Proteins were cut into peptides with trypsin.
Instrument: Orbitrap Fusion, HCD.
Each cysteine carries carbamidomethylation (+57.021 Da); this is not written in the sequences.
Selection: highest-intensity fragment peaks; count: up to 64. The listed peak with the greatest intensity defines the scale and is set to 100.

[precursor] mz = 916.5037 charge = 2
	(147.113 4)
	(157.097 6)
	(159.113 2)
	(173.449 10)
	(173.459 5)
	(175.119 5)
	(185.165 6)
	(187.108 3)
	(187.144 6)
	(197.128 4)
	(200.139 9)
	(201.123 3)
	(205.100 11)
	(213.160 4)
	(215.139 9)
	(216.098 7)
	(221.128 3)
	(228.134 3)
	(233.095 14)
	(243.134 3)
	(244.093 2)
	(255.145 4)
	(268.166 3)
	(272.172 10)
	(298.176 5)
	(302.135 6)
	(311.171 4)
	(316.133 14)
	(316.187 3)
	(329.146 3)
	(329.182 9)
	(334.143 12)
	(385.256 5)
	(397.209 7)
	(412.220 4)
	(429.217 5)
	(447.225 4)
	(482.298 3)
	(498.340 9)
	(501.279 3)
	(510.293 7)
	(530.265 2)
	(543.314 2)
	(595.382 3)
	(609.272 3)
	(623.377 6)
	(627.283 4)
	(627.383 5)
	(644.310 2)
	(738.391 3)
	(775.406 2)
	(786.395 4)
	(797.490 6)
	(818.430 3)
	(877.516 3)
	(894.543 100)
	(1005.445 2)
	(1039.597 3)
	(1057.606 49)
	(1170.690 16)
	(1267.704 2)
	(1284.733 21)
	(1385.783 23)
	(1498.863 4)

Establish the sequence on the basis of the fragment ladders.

With m/z 916.5037 and charge 2+, the precursor has a neutral mass of 1830.993 Da.

y series read C-terminus first; origin at water plus a proton (19.018):
y1 175.119: +156.101 = R
y2 272.172: +97.053 = P
y3 385.256: +113.084 = L/I
y4 498.340: +113.084 = L/I
y5 627.383: +129.043 = E
y7 797.490: +170.107 = perhaps A + V, or G + L/I (order unknown)
y8 894.543: +97.053 = P
y9 1057.606: +163.063 = Y
y10 1170.690: +113.084 = L/I
y11 1284.733: +114.043 = N
y12 1385.783: +101.050 = T
y13 1498.863: +113.080 = L/I
From the last y ion to the whole peptide (MH+): 333.14 = perhaps F + W (order unknown)

b ladder from the N-terminus, baseline proton = 1.007:
b2 233.095: +232.088 = perhaps M + T (order unknown)
b3 334.143: +101.048 = T
b4 447.225: +113.082 = L/I
b 775.406: +328.181 = an unread stretch

Putting the steps together: [232.088 Da]TLTNLYP[170.107 Da]ELLPR. This is not a full sequence. L is written for L/I.

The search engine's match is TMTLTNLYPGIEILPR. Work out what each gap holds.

232.088: TM, 232.088 by calculation
170.107: GI, 170.106 by calculation
Whole peptide: calculated 1830.991 Da, measured 1830.993.

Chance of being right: 99%
Peak annotations: 175.119 -> y_1 | 187.144 -> int TL-CO | 197.128 -> int TL-H2O | 200.139 -> int NL-CO | 205.100 -> a_2 | 215.139 -> int TL | 216.098 -> int TN | 228.134 -> int NL | 233.095 -> b_2 | 243.134 -> int IE | 255.145 -> y_2-NH3 | 268.166 -> int PGI | 272.172 -> y_2 | 298.176 -> int TLT-H2O | 311.171 -> int LTN-H2O | 316.133 -> b_3-H2O | 316.187 -> int TLT | 329.182 -> int LTN | 334.143 -> b_3 | 385.256 -> y_3 | 397.209 -> int PGIE | 429.217 -> b_4-H2O | 447.225 -> b_4 | 498.340 -> y_4 | 510.293 -> int PGIEI | 530.265 -> b_5-H2O | 623.377 -> int PGIEIL | 627.383 -> y_5 | 644.310 -> b_6-H2O | 775.406 -> b_7 | 797.490 -> y_7 | 877.516 -> y_8-NH3 | 894.543 -> y_8 | 1039.597 -> y_9-H2O | 1057.606 -> y_9 | 1170.690 -> y_10 | 1267.704 -> y_11-NH3 | 1284.733 -> y_11 | 1385.783 -> y_12 | 1498.863 -> y_13